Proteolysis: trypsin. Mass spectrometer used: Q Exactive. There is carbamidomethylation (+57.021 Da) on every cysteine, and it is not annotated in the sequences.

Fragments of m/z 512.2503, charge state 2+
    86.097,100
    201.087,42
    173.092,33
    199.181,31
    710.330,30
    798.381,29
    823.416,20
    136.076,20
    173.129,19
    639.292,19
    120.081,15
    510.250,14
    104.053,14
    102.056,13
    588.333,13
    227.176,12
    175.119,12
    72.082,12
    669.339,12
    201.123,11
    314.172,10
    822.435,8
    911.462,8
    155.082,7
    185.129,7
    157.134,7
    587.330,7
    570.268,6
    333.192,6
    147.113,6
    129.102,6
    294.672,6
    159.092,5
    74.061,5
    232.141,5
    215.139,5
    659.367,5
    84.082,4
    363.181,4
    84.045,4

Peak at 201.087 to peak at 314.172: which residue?
A difference of 113.085 is observed; it matches leucine or isoleucine (L/I), residue mass 113.084.

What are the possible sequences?
AELAEFMGR
Confidence in the match: near certain, 99%

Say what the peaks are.
  86.097 L/I immonium
  201.087 b2
  173.092 a2
  710.330 y6
  823.416 y7
  639.292 y5
  120.081 F immonium
  510.250 y4
  104.053 M immonium
  102.056 E immonium
  175.119 y1
  314.172 b3
  185.129 internal LA
  157.134 internal LA-CO
  232.141 y2
  363.181 y3
  84.045 E-H2O immonium

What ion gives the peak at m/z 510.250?
m/z 510.250 = y4; the last 4 residues (FMGR), charge 1+.

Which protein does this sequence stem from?
GTPase Era (era, A1AZ38), residues 262 to 270.